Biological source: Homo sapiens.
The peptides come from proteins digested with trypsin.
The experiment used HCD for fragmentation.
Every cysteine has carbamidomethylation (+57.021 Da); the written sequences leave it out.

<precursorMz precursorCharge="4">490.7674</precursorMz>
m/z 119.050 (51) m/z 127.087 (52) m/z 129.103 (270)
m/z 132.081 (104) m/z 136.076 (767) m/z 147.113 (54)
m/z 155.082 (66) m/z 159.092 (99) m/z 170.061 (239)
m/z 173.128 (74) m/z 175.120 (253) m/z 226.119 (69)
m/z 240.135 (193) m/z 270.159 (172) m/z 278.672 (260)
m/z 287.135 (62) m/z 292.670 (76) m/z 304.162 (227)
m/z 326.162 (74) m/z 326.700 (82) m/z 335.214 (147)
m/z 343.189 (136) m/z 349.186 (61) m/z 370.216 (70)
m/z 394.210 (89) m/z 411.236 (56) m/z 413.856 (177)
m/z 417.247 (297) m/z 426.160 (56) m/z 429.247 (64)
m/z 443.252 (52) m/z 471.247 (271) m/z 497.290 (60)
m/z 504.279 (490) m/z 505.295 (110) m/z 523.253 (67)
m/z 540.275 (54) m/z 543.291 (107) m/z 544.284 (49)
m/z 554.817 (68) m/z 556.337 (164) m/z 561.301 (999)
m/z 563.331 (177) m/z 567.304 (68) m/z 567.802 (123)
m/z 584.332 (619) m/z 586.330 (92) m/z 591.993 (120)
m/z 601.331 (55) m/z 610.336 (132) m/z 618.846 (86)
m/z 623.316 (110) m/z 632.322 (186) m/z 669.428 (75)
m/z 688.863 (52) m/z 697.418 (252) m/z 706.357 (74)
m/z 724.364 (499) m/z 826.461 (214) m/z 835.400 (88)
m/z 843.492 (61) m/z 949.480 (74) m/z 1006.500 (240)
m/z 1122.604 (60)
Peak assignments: 127.09 is internal-GP-28, 136.08 is imm Y, 155.08 is internal-GP, 159.09 is imm W, 175.12 is y1, 226.12 is internal-PQ, 287.14 is y2-17, 292.67 is b4(2+), 304.16 is y2, 326.16 is b2-17, 343.19 is b2, 370.22 is b9(3+), 411.24 is internal-KGPQ, 417.25 is y3, 443.25 is a3, 471.25 is b3, 497.29 is b8-18(2+), 504.28 is y4, 543.29 is y5-18, 554.82 is b9(2+), 556.34 is a4, 561.30 is y5, 567.30 is b4-17, 567.80 is y10(2+), 584.33 is b4, 591.99 is y15(3+), 610.34 is b10-17(2+), 618.85 is b10(2+), 623.32 is y11-18(2+), 632.32 is y11(2+), 688.86 is y12(2+), 697.42 is b5, 706.36 is y6-18, 724.36 is y6, 826.46 is b6, 835.40 is y7-17, 949.48 is y8, 1006.50 is y9
Ranked matches:
1. WRQLIEKGPQYGSLER [99%]
Calculated monoisotopic mass: 1959.0326 Da
Precursor mass error: +4.0 ppm
Intensity explained: 72%
Protein: Protein kinase C and casein kinase substrate in neurons protein 1 (PACSIN1, Q9BY11)
Precursor neutral mass: 1959.040 Da
Stretches of unproven order: none